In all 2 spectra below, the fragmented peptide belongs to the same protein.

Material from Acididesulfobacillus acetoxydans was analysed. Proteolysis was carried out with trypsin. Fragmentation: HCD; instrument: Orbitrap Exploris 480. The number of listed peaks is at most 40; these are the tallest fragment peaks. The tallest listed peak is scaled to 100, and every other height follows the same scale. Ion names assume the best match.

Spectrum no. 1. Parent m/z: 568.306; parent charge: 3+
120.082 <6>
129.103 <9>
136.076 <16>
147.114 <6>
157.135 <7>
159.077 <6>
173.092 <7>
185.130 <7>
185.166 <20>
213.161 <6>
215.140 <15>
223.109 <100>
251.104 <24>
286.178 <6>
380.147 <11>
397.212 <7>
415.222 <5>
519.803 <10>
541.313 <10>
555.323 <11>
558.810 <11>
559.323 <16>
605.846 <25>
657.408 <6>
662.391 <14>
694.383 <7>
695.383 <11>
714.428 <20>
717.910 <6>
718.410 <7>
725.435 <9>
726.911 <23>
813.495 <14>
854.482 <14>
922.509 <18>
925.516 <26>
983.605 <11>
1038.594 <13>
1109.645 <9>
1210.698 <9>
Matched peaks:
147.114	y1 +K
541.313	y4 +HEK
725.435	y6 +AL
854.482	y7 +E
925.516	y8 +A
1038.594	y9 +L
519.803	y9 2+
1109.645	y10 +A
555.323	y10 2+
605.846	y11 2+ +T
662.391	y12 2+ +I
726.911	y13 2+ +E
251.104	b2 +SY
380.147	b3 +E
129.103	y1-H2O
717.910	y13-H2O 2+
223.109	a2
157.135	int(AL-CO)
173.092	int(TA)
185.130	int(AL)
215.140	int(IT)
286.178	int(ITA)
415.222	int(EITA)
136.076	imm(Y)
718.410	y13-H2O 2+ 13C
Matches:
#1 SYEITALAEALHEKK (prob. 0.99)
Another precursor seems to contribute: TGGDIYIGIVGPVRTGK, charge 3, m/z 568.33; its peaks: b2 159.077, y6 657.408, y7 714.428, y8 813.495, y10 983.605

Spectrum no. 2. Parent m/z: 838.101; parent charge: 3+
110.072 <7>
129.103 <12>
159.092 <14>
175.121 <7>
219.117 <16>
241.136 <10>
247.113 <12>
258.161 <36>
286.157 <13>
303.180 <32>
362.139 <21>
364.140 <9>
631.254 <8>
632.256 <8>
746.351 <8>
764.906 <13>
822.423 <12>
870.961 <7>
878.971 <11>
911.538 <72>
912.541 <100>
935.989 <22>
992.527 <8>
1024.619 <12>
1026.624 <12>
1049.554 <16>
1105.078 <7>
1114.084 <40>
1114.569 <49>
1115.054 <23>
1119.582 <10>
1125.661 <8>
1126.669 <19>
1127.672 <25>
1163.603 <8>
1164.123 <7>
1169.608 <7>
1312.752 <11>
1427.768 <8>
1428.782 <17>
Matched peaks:
175.121	y1 +R
303.180	y2 +Q
764.906	y13 2+
822.423	y14 2+ +D
878.971	y15 2+ +L
935.989	y16 2+ +N
992.527	y17 2+ +L
1049.554	y18 2+ +N
1114.084	y19 2+ +E
1163.603	y20 2+ +V
286.157	b2 +WV
1169.608	b20 2+
1105.078	y19-H2O 2+
258.161	a2
159.092	imm(W)
Matches:
#1 WVENLNLDEVSDINRIIADQR (prob. 0.99)

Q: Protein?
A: Uridine kinase (DEACI_1401, A0A8S0VWP1).

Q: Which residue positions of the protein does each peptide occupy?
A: WVENLNLDEVSDINRIIADQR (150-170), SYEITALAEALHEKK (171-185).

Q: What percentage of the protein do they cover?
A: Coverage 8% (36/465 residues).